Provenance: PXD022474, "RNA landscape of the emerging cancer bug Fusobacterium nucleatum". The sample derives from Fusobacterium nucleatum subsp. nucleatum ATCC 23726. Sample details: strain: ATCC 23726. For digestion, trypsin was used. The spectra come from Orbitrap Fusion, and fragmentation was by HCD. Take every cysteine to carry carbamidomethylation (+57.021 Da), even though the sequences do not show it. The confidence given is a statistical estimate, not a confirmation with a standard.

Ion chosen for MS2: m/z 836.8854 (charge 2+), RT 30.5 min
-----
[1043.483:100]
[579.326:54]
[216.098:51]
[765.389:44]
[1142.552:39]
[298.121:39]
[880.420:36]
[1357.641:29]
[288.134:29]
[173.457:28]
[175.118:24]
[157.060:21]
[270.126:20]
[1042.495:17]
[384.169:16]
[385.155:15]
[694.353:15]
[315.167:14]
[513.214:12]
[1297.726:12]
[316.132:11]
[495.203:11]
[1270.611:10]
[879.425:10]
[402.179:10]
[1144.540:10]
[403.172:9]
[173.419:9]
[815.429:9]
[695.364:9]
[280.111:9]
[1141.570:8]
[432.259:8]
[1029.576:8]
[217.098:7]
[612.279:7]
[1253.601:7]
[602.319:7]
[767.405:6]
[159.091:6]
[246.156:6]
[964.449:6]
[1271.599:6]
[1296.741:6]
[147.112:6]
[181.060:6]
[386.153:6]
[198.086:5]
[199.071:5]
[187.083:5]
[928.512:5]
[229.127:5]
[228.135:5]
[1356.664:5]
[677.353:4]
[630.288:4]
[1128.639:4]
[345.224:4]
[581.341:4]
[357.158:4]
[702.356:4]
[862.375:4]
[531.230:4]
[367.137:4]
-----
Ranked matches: {"EWSQVYN(deam)ADFSVAR": "99%"}
Modifications: deamidation on N7
Molecular formula: C75H105N19O25
Bond coverage: 12 of 13
Source protein: N-acetyl sugar amidotransferase (HMPREF0397_1941, D5RFF6)
Species: Fusobacterium nucleatum
Neutral mass: 1671.756 Da
Ion assignments: 1043.48 (y9); 579.33 (y5); 216.10 (int. SQ); 765.39 (y7); 1142.55 (y10); 298.12 (b2-H2O); 880.42 (y8); 1357.64 (y12); 288.13 (a2); 175.12 (y1); 384.17 (int. WSQ-H2O); 385.16 (b3-H2O); 694.35 (y6); 315.17 (int. SQV); 513.21 (b4-H2O); 316.13 (b2); 1270.61 (y11); 402.18 (int. WSQ); 432.26 (y4); 612.28 (b5-H2O); 1253.60 (y11-NH3); 159.09 (Imm-W); 246.16 (y2); 198.09 (int. SQ-H2O); 229.13 (y2-NH3); 228.14 (int. QV); 630.29 (b5); 345.22 (y3); 531.23 (b4)